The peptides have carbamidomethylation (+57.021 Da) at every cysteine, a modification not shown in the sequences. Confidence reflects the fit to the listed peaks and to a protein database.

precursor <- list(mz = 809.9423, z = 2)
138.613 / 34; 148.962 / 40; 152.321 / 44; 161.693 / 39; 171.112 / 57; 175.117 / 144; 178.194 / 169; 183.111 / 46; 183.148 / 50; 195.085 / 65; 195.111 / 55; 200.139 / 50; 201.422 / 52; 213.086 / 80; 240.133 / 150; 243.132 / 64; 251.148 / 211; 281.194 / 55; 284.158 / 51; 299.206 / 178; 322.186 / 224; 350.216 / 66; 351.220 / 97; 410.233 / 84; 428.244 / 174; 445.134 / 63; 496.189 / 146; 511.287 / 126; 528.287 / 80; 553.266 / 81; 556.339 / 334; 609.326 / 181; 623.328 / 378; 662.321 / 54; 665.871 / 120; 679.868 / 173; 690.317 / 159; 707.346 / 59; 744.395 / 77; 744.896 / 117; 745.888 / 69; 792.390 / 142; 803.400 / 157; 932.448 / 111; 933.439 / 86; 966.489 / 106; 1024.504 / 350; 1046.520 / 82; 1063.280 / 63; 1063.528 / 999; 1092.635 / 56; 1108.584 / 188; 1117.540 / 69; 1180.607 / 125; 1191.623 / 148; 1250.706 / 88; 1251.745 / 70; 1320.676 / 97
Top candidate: KAVEKPPQTEHIEL
Confidence in the match: 99%
Modified residues: none | Elemental formula: C72H119N19O23 | Matched intensity: 54% | Cleavages seen: 10 of 13
Marked peaks:
138.613 / 34 ?; 148.962 / 40 ?; 152.321 / 44 ?; 161.693 / 39 ?; 171.112 / 57 int AV; 175.117 / 144 ?; 178.194 / 169 ?; 183.111 / 46 b2-NH3; 183.148 / 50 ?; 195.085 / 65 ?; 195.111 / 55 int PP; 200.139 / 50 b2; 201.422 / 52 ?; 213.086 / 80 ?; 240.133 / 150 ?; 243.132 / 64 y2-H2O; 251.148 / 211 int HI; 281.194 / 55 b3-H2O; 284.158 / 51 ?; 299.206 / 178 b3; 322.186 / 224 ?; 350.216 / 66 ?; 351.220 / 97 ?; 410.233 / 84 b4-H2O; 428.244 / 174 b4; 445.134 / 63 ?; 496.189 / 146 ?; 511.287 / 126 y4; 528.287 / 80 ?; 553.266 / 81 ?; 556.339 / 334 b5; 609.326 / 181 ?; 623.328 / 378 b11 2+; 662.321 / 54 ?; 665.871 / 120 ?; 679.868 / 173 b12 2+; 690.317 / 159 int PPQTEH; 707.346 / 59 ?; 744.395 / 77 b13 2+; 744.896 / 117 b13 2+ iso1; 745.888 / 69 y13 2+; 792.390 / 142 ?; 803.400 / 157 ?; 932.448 / 111 ?; 933.439 / 86 ?; 966.489 / 106 y8; 1024.504 / 350 ?; 1046.520 / 82 y9-NH3; 1063.280 / 63 ?; 1063.528 / 999 y9; 1092.635 / 56 ?; 1108.584 / 188 b10; 1117.540 / 69 ?; 1180.607 / 125 ?; 1191.623 / 148 y10; 1250.706 / 88 ?; 1251.745 / 70 ?; 1320.676 / 97 y11

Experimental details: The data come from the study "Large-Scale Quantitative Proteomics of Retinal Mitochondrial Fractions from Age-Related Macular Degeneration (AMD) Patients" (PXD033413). The biological material was derived from Homo sapiens. Digestion protease: trypsin. Instrument of acquisition: Orbitrap Fusion Lumos.